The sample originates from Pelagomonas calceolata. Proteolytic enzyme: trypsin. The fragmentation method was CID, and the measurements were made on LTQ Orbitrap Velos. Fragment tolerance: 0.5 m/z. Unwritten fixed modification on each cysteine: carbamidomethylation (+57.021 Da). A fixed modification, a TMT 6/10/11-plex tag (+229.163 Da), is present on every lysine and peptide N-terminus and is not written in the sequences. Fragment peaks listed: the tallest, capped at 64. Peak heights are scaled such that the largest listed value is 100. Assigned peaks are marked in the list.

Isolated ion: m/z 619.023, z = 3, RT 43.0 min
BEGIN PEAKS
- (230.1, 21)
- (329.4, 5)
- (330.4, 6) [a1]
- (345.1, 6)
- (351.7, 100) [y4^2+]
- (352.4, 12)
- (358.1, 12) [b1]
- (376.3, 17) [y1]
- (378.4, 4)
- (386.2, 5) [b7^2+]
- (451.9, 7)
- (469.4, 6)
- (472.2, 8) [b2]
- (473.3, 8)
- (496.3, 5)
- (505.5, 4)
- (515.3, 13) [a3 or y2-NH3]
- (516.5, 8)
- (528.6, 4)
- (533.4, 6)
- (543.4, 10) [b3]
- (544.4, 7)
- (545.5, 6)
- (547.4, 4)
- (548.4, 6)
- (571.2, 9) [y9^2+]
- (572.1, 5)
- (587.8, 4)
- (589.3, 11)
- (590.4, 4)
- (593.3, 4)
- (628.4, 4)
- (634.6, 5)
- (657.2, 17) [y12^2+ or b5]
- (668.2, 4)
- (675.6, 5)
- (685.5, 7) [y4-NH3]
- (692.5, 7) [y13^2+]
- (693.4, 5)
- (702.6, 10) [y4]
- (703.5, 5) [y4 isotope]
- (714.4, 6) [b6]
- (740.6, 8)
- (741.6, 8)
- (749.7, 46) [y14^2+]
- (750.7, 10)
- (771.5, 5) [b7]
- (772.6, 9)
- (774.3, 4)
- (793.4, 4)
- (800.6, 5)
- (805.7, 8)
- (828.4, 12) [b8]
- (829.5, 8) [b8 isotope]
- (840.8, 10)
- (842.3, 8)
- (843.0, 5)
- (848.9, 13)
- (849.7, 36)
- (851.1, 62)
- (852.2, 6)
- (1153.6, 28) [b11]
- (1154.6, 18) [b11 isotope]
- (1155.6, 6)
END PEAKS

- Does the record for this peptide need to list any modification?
  No modification to report.

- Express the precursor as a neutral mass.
  1854.047 Da = 3 × (m/z − 1.00728).

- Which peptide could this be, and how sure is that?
  QNAGGGGGPLDGLRK
Probability correct: 99%
Also possible: none close